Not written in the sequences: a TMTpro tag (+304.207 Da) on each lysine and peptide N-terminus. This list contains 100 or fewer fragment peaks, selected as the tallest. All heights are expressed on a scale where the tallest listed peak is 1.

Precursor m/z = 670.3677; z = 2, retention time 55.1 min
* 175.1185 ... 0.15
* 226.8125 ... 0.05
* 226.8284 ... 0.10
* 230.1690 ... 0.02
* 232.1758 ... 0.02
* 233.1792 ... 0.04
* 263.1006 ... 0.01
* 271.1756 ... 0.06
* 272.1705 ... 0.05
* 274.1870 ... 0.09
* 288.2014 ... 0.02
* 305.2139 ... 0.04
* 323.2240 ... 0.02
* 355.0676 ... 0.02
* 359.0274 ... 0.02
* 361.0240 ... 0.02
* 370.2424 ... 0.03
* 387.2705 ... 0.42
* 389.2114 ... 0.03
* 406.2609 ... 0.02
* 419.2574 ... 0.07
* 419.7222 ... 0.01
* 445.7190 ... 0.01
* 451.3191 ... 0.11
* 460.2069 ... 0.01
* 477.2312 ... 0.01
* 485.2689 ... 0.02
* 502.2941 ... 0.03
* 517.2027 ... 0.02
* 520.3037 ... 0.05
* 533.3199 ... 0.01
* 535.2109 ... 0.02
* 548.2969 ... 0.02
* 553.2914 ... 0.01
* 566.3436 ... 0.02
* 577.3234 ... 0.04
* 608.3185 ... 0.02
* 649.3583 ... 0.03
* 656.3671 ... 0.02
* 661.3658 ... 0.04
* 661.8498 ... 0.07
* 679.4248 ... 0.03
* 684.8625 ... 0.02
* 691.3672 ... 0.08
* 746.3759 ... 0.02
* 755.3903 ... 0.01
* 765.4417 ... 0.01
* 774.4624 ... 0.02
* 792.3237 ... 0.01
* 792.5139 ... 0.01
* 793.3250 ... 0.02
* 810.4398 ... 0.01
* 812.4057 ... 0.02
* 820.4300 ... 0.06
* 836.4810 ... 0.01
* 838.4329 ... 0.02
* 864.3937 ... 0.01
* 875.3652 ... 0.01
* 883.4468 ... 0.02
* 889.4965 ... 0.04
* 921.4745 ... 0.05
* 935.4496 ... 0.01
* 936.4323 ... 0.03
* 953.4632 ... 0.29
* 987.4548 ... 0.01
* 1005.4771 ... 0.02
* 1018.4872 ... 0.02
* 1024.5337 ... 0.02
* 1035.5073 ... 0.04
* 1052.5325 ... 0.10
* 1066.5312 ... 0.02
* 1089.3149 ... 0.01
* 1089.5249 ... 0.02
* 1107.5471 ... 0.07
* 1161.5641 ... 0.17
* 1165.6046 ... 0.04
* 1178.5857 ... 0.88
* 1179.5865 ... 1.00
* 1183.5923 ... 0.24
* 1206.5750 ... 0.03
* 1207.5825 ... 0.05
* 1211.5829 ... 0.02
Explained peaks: y3 (387.2705) | b6 (953.4632) | y1 (175.1185) | b7 (1052.5325) | b4 (691.3672) | b1 (419.2574) | parent-NH3^2 (661.8498) | y7 (820.4300) | y2-NH3 (271.1756) | y8 (921.4745) | b2 (520.3037) | b8 (1165.6046) | whole tag (305.2139) | b7-NH3 (1035.5073) | parent-H2O^2 (661.3658) | b3 (577.3234) | b6-NH3 (936.4323) | y4 (502.2941) | y5 (649.3583) | y3-NH3 (370.2424) | b5 (838.4329) | y6-NH3 (746.3759) | y4-NH3 (485.2689) | y2 (288.2014) | a7 (1024.5337) | a5 (810.4398) | b6-H2O (935.4496)
Ranking:
1. NTGNFDVIR (0.99)
Intensity explained: 33%
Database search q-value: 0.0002
Order not fixed by the main ion series: none

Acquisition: Protease used: trypsin. The experiment used Orbitrap Fusion Lumos as its mass spectrometer.